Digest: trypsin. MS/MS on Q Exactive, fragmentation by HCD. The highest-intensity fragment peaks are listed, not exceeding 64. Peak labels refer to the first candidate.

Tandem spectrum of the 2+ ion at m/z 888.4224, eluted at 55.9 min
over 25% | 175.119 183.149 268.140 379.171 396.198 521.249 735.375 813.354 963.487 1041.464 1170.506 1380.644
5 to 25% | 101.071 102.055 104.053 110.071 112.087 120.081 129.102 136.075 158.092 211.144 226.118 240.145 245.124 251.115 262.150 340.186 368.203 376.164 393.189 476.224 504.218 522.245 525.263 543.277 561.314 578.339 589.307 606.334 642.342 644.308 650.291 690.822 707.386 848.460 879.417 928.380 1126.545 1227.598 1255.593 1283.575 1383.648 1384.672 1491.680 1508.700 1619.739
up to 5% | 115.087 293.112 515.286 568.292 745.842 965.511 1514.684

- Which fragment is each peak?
  175.119 -> y(1) +R, 262.150 -> y(2) +S, 393.189 -> y(3) +M, 521.249 -> y(4) +Q, 650.291 -> y(5) +E, 813.354 -> y(6) +Y, 928.380 -> y(7) +D, 1041.464 -> y(8) +L, 1170.506 -> y(9) +E, 1380.644 -> y(11) +PI, 690.822 -> y(11)(2+), 1508.700 -> y(12) +Q, 268.140 -> b(2) +[Gln->pyro-Glu]-QR, 396.198 -> b(3) +Q, 606.334 -> b(5) +PI, 735.375 -> b(6) +E, 848.460 -> b(7) +L, 963.487 -> b(8) +D, 1126.545 -> b(9) +Y, 1255.593 -> b(10) +E, 1383.648 -> b(11) +Q, 1514.684 -> b(12) +M, 158.092 -> y(1)-NH3, 245.124 -> y(2)-NH3, 376.164 -> y(3)-NH3, 504.218 -> y(4)-NH3, 1491.680 -> y(12)-NH3, 745.842 -> y(12)-H2O(2+), 251.115 -> b(2)-NH3, 379.171 -> b(3)-NH3, 476.224 -> b(4)-NH3, 589.307 -> b(5)-NH3, 240.145 -> a(2), 368.203 -> a(3), 578.339 -> a(5), 707.386 -> a(6), 1227.598 -> a(10), 879.417 -> prec-H2O(2+), 183.149 -> int. PI-CO, 211.144 -> int. PI, 226.118 -> int. QP, 293.112 -> int. YE, 340.186 -> int. PIE, 568.292 -> int. PIELD, 101.071 -> immonium Q, 102.055 -> immonium E, 104.053 -> immonium M, 112.087 -> immonium R-NH3, 136.075 -> immonium Y

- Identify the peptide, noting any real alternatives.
  [Gln->pyro-Glu]-QRQPIELDYEQMSR
Probability correct: 0.99